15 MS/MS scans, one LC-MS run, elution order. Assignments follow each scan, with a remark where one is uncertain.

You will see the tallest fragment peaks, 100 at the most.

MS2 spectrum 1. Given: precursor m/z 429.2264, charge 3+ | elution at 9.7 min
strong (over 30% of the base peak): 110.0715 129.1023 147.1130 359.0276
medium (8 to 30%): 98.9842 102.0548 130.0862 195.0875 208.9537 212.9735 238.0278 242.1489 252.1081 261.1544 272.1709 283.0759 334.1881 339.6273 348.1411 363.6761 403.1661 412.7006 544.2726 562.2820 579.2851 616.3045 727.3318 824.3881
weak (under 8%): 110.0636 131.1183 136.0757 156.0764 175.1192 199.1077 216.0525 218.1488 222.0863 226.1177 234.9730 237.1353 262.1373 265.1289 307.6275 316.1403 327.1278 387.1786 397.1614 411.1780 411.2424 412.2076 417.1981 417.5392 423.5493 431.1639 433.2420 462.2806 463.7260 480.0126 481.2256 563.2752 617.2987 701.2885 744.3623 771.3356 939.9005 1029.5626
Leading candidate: KPVHPN(+0.98)DHVNK, 75%; or KPVHPNDHVN(+0.98)K, 15%
Localization is not certain.
Protein match: Fumarate hydratase, mitochondrial (FH, Q148D3)
Ions assigned for the leading candidate: 147.1130 -> y1, 261.1544 -> y2, 727.3318 -> y6, 824.3881 -> y7, 412.7006 -> y7^2, 481.2256 -> y8^2, 579.2851 -> y10^2, 462.2806 -> b4, 463.7260 -> b8^2, 129.1023 -> y1-H2O, 130.0862 -> y1-NH3, 423.5493 -> prec-NH3^3, 334.1881 -> int(PVH), 110.0715 -> immonium H

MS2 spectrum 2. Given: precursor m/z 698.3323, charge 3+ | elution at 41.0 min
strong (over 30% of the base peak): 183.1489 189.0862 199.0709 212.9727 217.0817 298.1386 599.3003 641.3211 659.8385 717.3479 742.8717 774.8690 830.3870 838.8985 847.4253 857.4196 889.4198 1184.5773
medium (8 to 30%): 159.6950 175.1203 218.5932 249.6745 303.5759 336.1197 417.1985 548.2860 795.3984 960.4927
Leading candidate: DTVTQDN(+0.98)GIRPSSLDQM(+15.99)AK, 90%
Modified residues: deamidation on N7 and oxidation on M17 | Elemental formula: C84H141N25O35S | Theoretical neutral mass: 2091.9743 Da | Share of listed intensity explained: 56% | Protein match: Trifunctional enzyme subunit beta, mitochondrial (HADHB, O46629) | Residues the ladder does not order: D1-T2, G8-K19
Ions assigned: 659.8385 -> y12^2, 717.3479 -> y13^2, 774.8690 -> y14^2, 838.8985 -> y15^2, 889.4198 -> y16^2, 217.0817 -> b2, 417.1985 -> b4, 742.8717 -> y14-CH4SO^2, 830.3870 -> y15-NH3^2, 857.4196 -> y16-CH4SO^2, 199.0709 -> b2-H2O, 298.1386 -> b3-H2O, 189.0862 -> a2

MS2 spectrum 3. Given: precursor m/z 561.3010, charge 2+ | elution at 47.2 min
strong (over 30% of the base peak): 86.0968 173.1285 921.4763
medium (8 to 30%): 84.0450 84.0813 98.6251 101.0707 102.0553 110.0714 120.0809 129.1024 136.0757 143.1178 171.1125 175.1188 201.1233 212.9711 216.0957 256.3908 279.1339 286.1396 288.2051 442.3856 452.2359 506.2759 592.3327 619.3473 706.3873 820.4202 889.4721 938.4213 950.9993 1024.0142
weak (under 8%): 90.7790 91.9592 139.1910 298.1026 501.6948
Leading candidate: SITNSIW(+31.99)IR, 90%
Modified residues: dioxidation on W7 | Elemental formula: C49H80N14O16 | Theoretical neutral mass: 1120.5877 Da | Share of listed intensity explained: 52% | Protein match: Cubilin (CUBN, F1MKV7) | Residues the ladder does not order: S1-I2
Ions assigned: 175.1188 -> y1, 288.2051 -> y2, 506.2759 -> y3, 619.3473 -> y4, 706.3873 -> y5, 820.4202 -> y6, 921.4763 -> y7, 201.1233 -> b2, 452.2359 -> y7-H2O^2, 173.1285 -> a2, 216.0957 -> int(TN), 86.0968 -> immonium L/I

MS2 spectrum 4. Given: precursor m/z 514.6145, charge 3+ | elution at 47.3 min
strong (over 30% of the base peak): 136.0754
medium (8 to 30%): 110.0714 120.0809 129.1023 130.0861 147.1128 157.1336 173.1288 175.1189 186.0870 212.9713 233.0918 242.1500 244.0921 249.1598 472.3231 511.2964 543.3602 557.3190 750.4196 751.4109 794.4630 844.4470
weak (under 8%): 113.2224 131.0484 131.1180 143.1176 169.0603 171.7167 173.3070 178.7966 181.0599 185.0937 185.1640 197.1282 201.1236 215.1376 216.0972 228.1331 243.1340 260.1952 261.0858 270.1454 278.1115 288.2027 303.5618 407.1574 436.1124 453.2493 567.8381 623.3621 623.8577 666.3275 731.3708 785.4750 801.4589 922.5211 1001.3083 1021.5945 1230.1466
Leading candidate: YNELVQNHAALLR isolated at M+1, 99%
Modified residues: none | Elemental formula: C68H109N21O20 | Theoretical neutral mass: 1539.8158 Da | Share of listed intensity explained: 39% | Protein match: Huntingtin-interacting protein 1 (HIP1, F1MWF0) | Residues the ladder does not order: Y1-N2, N7-H8, A10-L11
Ions assigned: 175.1189 -> y1, 288.2027 -> y2, 472.3231 -> y4, 543.3602 -> y5, 794.4630 -> y7, 922.5211 -> y8, 1021.5945 -> y9, 511.2964 -> y9^2, 567.8381 -> y10^2, 278.1115 -> b2, 407.1574 -> b3, 453.2493 -> y8-NH3^2, 623.3621 -> y11-H2O^2, 261.0858 -> b2-NH3, 110.0714 -> immonium H, 136.0754 -> immonium Y

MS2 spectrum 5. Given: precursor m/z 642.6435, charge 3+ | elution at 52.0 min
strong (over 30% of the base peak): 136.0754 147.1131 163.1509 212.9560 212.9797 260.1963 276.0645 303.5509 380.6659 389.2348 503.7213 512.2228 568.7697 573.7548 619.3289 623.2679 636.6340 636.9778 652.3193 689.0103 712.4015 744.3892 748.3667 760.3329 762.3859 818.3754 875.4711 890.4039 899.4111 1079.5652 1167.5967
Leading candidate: KYDTDHSGFIE(+14.02)TEELK, 85%; or something else, 15%
Modified residues: methylation on E11 | Elemental formula: C85H128N20O31 | Theoretical neutral mass: 1924.9054 Da | Share of listed intensity explained: 59% | Protein match: Calbindin (CALB1, P04467) | Residues the ladder does not order: Y2-D5, G8-F9, T12-E13
Ions assigned: 147.1131 -> y1, 260.1963 -> y2, 389.2348 -> y3, 619.3289 -> y5, 762.3859 -> y6, 875.4711 -> y7, 1079.5652 -> y9, 652.3193 -> y11^2, 899.4111 -> y15^2, 623.2679 -> b5, 760.3329 -> b6, 380.6659 -> b6^2, 890.4039 -> b15^2, 573.7548 -> b10-H2O^2, 636.6340 -> prec-H2O^3, 136.0754 -> immonium Y

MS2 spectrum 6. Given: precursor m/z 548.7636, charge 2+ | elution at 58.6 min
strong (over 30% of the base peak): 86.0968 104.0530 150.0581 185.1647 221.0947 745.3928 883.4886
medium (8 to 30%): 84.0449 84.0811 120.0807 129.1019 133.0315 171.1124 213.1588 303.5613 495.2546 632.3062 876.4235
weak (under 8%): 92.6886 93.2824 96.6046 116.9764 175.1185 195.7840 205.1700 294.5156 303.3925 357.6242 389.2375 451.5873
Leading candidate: KM(+15.99)GELGLMAM, 80%; or something else, 20%
Ions assigned: 150.0581 -> y1, 221.0947 -> y2, 632.3062 -> b6, 745.3928 -> b7, 876.4235 -> b8, 171.1124 -> int(LG), 84.0449 -> immonium E-H2O, 84.0811 -> immonium K-NH3, 86.0968 -> immonium L/I, 104.0530 -> immonium M

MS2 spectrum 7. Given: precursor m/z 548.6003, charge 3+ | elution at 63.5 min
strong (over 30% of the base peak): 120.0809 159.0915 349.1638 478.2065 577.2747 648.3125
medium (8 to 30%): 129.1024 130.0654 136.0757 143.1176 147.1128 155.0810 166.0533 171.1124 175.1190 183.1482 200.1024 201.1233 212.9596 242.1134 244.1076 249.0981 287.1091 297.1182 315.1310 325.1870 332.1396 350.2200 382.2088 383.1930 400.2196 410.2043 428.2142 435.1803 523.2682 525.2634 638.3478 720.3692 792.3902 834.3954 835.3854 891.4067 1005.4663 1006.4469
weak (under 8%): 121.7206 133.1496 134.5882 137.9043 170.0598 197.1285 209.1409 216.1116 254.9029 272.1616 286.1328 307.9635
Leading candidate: QADIPIN(+0.98)GWAVEC(+71.04)R, 90%
Modified residues: deamidation on N7 and propionamide on C13 | Elemental formula: C71H110N20O23S | Theoretical neutral mass: 1642.7773 Da | Share of listed intensity explained: 62% | Protein match: Propionyl-CoA carboxylase alpha chain, mitochondrial (PCCA, A0A3Q1LYL5) | Residues the ladder does not order: Q1-A2
Ions assigned: 175.1190 -> y1, 349.1638 -> y2, 478.2065 -> y3, 577.2747 -> y4, 648.3125 -> y5, 834.3954 -> y6, 891.4067 -> y7, 1006.4469 -> y8, 200.1024 -> b2, 315.1310 -> b3, 428.2142 -> b4, 525.2634 -> b5, 638.3478 -> b6, 332.1396 -> y2-NH3, 297.1182 -> b3-H2O, 410.2043 -> b4-H2O, 792.3902 -> b8-H2O, 400.2196 -> a4, 143.1176 -> int(AV-CO), 171.1124 -> int(AV), 216.1116 -> int(GW-CO), 244.1076 -> int(GW), 383.1930 -> int(PIN(+0.98)G), 159.0915 -> immonium W

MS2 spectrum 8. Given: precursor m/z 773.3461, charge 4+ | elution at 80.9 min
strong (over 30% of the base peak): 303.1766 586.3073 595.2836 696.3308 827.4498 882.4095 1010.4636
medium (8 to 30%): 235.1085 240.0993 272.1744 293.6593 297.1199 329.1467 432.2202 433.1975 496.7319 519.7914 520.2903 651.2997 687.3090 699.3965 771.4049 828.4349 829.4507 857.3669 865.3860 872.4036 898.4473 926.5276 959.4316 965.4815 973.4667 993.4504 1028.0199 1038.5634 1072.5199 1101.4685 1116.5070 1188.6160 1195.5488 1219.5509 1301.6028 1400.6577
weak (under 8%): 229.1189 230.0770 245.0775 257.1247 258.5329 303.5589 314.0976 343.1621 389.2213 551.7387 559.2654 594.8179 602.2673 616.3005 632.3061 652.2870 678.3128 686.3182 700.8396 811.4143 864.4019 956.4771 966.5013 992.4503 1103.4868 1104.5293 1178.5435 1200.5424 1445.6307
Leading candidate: VTWDDRWINDVEDSYGQQWTYEQR isolated at M+1, 99%
Modified residues: none | Elemental formula: C137H189N37O46 | Theoretical neutral mass: 3088.3587 Da | Share of listed intensity explained: 51% | Protein match: Sodium/potassium-transporting ATPase subunit alpha-1 (ATP1A1, Q08DA1) | Residues the ladder does not order: V1-W7, N9-D10, E12-D13, S14-Y15, G16-Q17, Q23-R24
Ions assigned: 303.1766 -> y2, 432.2202 -> y3, 595.2836 -> y4, 696.3308 -> y5, 882.4095 -> y6, 1010.4636 -> y7, 1195.5488 -> y9, 1445.6307 -> y11, 959.4316 -> b7, 1072.5199 -> b8, 651.2997 -> b10^2, 1400.6577 -> b11, 700.8396 -> b11^2, 678.3128 -> y5-H2O, 864.4019 -> y6-H2O, 865.3860 -> y6-NH3, 433.1975 -> y6-NH3^2, 992.4503 -> y7-H2O, 993.4504 -> y7-NH3, 496.7319 -> y7-H2O^2, 229.1189 -> int(VE), 230.0770 -> int(ND), 245.0775 -> int(ED), 257.1247 -> int(QQ), 329.1467 -> int(NDV), 343.1621 -> int(IND)

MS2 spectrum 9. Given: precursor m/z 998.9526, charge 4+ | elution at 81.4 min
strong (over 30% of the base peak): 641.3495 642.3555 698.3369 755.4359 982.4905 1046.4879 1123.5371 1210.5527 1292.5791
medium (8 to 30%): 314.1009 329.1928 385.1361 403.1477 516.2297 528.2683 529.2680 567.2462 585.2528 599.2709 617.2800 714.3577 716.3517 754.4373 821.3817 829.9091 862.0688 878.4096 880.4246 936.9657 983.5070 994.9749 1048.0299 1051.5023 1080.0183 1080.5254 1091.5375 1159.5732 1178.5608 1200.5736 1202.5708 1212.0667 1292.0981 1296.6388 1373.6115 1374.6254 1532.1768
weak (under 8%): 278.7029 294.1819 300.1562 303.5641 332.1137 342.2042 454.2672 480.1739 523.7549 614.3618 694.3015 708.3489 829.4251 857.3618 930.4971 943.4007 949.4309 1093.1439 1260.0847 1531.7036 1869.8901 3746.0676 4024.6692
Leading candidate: DESAITVLTGSGDYYC(+71.04)SGNDLTNFTHLPAGGLEEM(+15.99)AR isolated at M+1, 99%
Modified residues: propionamide on C16 and oxidation on M35 | Elemental formula: C169H259N45O63S2 | Theoretical neutral mass: 3990.7888 Da | Share of listed intensity explained: 56% | Protein match: Enoyl-CoA delta isomerase 2 (ECI2, A0AAA9TZC7) | Residues the ladder does not order: D1-S3, T9-D13, N19-D20, N23-T25, G31-R37
Ions assigned: 821.3817 -> y7, 878.4096 -> y8, 949.4309 -> y9, 1046.4879 -> y10, 523.7549 -> y10^2, 1159.5732 -> y11, 1296.6388 -> y12, 829.9091 -> y15^2, 880.4246 -> y16^2, 936.9657 -> y17^2, 1051.5023 -> y19^2, 1080.0183 -> y20^2, 1123.5371 -> y21^2, 1210.5527 -> y22^2, 1292.0981 -> y23^2, 1373.6115 -> y24^2, 332.1137 -> b3, 403.1477 -> b4, 516.2297 -> b5, 617.2800 -> b6, 716.3517 -> b7, 829.4251 -> b8, 329.1928 -> y3-CH4SO, 982.4905 -> y10-CH4SO, 1091.5375 -> y21-CH4SO^2, 1178.5608 -> y22-CH4SO^2, 1260.0847 -> y23-CH4SO^2, 314.1009 -> b3-H2O, 385.1361 -> b4-H2O, 599.2709 -> b6-H2O, 698.3369 -> b7-H2O, 300.1562 -> int(GLE), 1080.5254 -> y20^2 M+1

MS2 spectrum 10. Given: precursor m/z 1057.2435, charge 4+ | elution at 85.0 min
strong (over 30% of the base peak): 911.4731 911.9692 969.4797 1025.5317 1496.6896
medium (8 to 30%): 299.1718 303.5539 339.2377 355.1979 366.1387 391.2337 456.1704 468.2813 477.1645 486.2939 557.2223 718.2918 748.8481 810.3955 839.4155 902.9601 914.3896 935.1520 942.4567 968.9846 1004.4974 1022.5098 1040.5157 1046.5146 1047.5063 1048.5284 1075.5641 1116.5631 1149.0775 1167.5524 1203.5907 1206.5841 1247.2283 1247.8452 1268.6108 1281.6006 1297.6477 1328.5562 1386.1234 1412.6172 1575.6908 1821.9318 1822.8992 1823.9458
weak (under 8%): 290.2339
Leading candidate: LGTITPDGADVYSYDEDDM(+15.99)VLDPNLAEHLSHFGIDMLK isolated at M+3, 50%; or LGTITPDGADVYSYDEDDM(+15.99)VLDPN(+0.98)LAEHLSHFGIDMLK isolated at M+2, 10%; or something else, 40%
The 1 Da shift has two readings: isotope or deamidation.
Ions assigned for the leading candidate: 391.2337 -> y3, 1821.9318 -> y16, 911.4731 -> y16^2, 968.9846 -> y17^2, 1025.5317 -> y18^2, 486.2939 -> b5, 1040.5157 -> b11, 1203.5907 -> b12, 902.9601 -> y16-NH3^2, 468.2813 -> b5-H2O, 1022.5098 -> b11-H2O, 299.1718 -> int(NLA), 456.1704 -> int(PDGAD), 477.1645 -> int(DDM(+15.99)V), 911.9692 -> y16^2 M+1, 969.4797 -> y17^2 M+1

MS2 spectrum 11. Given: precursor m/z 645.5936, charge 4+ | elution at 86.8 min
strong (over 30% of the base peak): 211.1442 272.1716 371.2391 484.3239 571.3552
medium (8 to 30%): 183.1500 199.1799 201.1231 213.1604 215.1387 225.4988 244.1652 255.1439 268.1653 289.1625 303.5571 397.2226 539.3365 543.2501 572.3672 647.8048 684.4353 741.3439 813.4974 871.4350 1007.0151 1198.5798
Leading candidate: GLPLWPPFNHAEEYLEISLVPR isolated at M+2, 85%; or something else, 15%
Modified residues: none | Elemental formula: C123H181N29O32 | Theoretical neutral mass: 2576.3427 Da | Share of listed intensity explained: 60% | Protein match: Carboxylic ester hydrolase (CES3, F1MI11) | Residues the ladder does not order: G1-P3, L4-E16, P21-R22
Ions assigned: 272.1716 -> y2, 371.2391 -> y3, 484.3239 -> y4, 571.3552 -> y5, 684.4353 -> y6, 268.1653 -> b3, 255.1439 -> y2-NH3, 183.1500 -> int(LP-CO), 201.1231 -> int(IS), 211.1442 -> int(LP), 213.1604 -> int(LV), 397.2226 -> int(PLW)

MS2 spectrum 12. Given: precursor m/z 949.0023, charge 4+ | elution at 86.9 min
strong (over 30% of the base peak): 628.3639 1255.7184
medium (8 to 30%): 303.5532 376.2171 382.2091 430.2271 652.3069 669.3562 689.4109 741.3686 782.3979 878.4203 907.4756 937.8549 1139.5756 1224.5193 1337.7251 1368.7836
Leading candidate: DAEDVYGLKNPTLFIFAENDAVIPLEQVSLLTQK isolated at M+2, 55%; or something else, 45%
Ions assigned: 376.2171 -> y3, 689.4109 -> y6, 1255.7184 -> y11, 628.3639 -> y11^2, 652.3069 -> b12^2

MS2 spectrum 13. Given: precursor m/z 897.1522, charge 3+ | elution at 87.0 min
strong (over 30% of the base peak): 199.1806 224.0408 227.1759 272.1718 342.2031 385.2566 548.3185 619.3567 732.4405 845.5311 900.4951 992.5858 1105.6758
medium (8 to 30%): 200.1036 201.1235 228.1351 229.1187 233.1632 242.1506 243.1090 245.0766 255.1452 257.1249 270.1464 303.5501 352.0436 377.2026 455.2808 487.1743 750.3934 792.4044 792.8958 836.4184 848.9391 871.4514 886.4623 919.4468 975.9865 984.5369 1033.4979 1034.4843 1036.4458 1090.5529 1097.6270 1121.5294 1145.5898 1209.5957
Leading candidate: LLDLSSNQLIDEN(+0.98)QLFLIAYLPR, 55%; or LLDLSSNQLIDENQ(+0.98)LFLIAYLPR, 20%; or LLDLSSNQLIDENQLFLIAYLPR isolated at M+1, 15%
The 1 Da shift has two readings: isotope or deamidation.
Protein match: Tubulin-specific chaperone E (TBCE, Q32KS0)
Ions assigned for the leading candidate: 272.1718 -> y2, 385.2566 -> y3, 548.3185 -> y4, 619.3567 -> y5, 732.4405 -> y6, 845.5311 -> y7, 992.5858 -> y8, 1105.6758 -> y9, 227.1759 -> b2, 342.2031 -> b3, 455.2808 -> b4, 871.4514 -> b8, 984.5369 -> b9, 1097.6270 -> b10, 255.1452 -> y2-NH3, 199.1806 -> a2, 201.1235 -> int(LS), 229.1187 -> int(LD), 242.1506 -> int(QL), 243.1090 -> int(NQ), 245.0766 -> int(DE)

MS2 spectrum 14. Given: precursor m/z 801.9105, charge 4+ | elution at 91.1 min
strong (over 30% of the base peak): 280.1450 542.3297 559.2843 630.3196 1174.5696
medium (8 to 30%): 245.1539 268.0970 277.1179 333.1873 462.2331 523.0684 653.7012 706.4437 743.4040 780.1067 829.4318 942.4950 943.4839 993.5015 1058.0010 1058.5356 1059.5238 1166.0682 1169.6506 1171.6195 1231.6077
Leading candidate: IPDRPYSLFEGMAGTIHFLSDILAPEASR isolated at M+1, 90%
Modified residues: none | Elemental formula: C145H223N37O43S | Theoretical neutral mass: 3202.6121 Da | Share of listed intensity explained: 75% | Protein match: LanC-like protein 2 (LANCL2, A0AAF6DMH4) | Residues the ladder does not order: I1-Y6, F9-E10, G11-H17, S20-D21, A27-R29
Ions assigned: 333.1873 -> y3, 462.2331 -> y4, 559.2843 -> y5, 280.1450 -> y5^2, 630.3196 -> y6, 743.4040 -> y7, 1058.5356 -> y10, 1171.6195 -> y11, 993.5015 -> y19^2, 1231.6077 -> y23^2, 829.4318 -> b7, 942.4950 -> b8, 943.4839 -> b17^2, 1174.5696 -> b21^2, 1166.0682 -> b21-NH3^2, 277.1179 -> int(FE)

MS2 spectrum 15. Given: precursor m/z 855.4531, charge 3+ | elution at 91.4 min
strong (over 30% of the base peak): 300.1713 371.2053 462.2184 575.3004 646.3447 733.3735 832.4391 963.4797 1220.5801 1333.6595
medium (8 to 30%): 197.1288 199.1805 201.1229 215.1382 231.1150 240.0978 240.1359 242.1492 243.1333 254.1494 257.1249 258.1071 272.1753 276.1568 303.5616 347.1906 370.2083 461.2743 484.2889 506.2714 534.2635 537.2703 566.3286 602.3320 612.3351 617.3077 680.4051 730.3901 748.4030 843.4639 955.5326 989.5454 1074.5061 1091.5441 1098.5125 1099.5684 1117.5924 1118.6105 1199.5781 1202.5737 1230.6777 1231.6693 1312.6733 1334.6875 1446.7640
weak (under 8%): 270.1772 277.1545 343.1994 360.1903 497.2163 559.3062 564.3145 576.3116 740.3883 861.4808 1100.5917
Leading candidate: LWAYLTIQQLLEQMVSALDAEK isolated at M+1, 99%
Modified residues: none | Elemental formula: C117H187N27O35S | Theoretical neutral mass: 2562.3404 Da | Share of listed intensity explained: 78% | Protein match: Inter-alpha-trypsin inhibitor heavy chain H4 (ITIH4, Q3T052) | Residues the ladder does not order: L1-W2, L5-T6, E21-K22
Ions assigned: 276.1568 -> y2, 347.1906 -> y3, 462.2184 -> y4, 575.3004 -> y5, 646.3447 -> y6, 733.3735 -> y7, 832.4391 -> y8, 963.4797 -> y9, 1091.5441 -> y10, 1220.5801 -> y11, 1333.6595 -> y12, 1446.7640 -> y13, 300.1713 -> b2, 371.2053 -> b3, 534.2635 -> b4, 748.4030 -> b6, 861.4808 -> b7, 989.5454 -> b8, 1117.5924 -> b9, 1230.6777 -> b10, 1074.5061 -> y10-NH3, 537.2703 -> y10-H2O^2, 1202.5737 -> y11-H2O, 730.3901 -> b6-H2O, 843.4639 -> b7-H2O, 1100.5917 -> b9-NH3, 272.1753 -> a2, 506.2714 -> a4, 197.1288 -> int(LT-H2O), 215.1382 -> int(LT), 231.1150 -> int(MV), 240.0978 -> int(EQ-H2O), 242.1492 -> int(IQ), 243.1333 -> int(LE), 257.1249 -> int(QQ), 258.1071 -> int(EQ), 277.1545 -> int(YL), 343.1994 -> int(TIQ), 370.2083 -> int(IQQ)

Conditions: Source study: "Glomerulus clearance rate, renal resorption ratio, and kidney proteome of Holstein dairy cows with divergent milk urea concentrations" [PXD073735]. Material from Bos taurus was analysed. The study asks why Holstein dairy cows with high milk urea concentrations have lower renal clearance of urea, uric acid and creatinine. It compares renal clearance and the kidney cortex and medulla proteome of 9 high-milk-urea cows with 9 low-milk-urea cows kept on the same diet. The sample: strain: German Holstein; material: kidney cortex and medulla; medium: total mixed ration, 15% crude protein. The digest was prepared with trypsin. Run on Q Exactive HF.